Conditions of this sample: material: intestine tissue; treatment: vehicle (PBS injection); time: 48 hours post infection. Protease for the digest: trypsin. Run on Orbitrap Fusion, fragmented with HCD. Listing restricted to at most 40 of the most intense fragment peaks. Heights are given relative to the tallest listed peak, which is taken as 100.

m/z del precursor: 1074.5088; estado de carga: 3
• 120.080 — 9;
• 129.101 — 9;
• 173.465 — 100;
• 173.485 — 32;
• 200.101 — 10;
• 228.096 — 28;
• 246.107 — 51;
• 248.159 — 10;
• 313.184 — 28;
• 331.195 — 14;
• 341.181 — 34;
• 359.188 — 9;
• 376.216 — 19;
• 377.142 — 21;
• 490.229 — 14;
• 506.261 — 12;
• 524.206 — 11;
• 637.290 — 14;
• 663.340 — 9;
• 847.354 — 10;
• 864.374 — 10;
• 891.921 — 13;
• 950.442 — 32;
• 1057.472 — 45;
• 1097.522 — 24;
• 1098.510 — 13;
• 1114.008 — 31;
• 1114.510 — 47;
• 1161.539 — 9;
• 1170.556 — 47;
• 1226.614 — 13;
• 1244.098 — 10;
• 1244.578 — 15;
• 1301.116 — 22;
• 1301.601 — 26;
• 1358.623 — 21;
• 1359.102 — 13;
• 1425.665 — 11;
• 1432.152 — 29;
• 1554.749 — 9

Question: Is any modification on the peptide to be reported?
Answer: Modifications to report: none.

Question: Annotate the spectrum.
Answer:
* 248.159 = y2
* 376.216 = y4
* 663.340 = y6
* 950.442 = y9
* 1097.522 = y10
* 1425.665 = y13
* 1554.749 = y14
* 891.921 = y16^2
* 1057.472 = y19^2
* 1114.008 = y20^2
* 1170.556 = y21^2
* 1244.098 = y22^2
* 1301.116 = y23^2
* 1358.623 = y24^2
* 1432.152 = y25^2
* 246.107 = b3
* 359.188 = b4
* 506.261 = b5
* 129.101 = y1-H2O
* 1161.539 = y21-H2O^2
* 228.096 = b3-H2O
* 341.181 = b4-H2O
* 864.374 = b8-H2O
* 331.195 = a4
* 377.142 = internal FDN
* 490.229 = internal IFDN
* 524.206 = internal FDNF
* 120.080 = immonium F
* 1114.510 = y20^2 M+1

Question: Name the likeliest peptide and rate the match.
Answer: {"SGTIFDNFLITDDVEEAEKFGTETWGATK": 0.99}

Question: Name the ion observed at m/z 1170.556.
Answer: m/z 1170.556 is identified as y21^2, representing the last 21 residues (LITDDVEEAEKFGTETWGATK), charge 2+.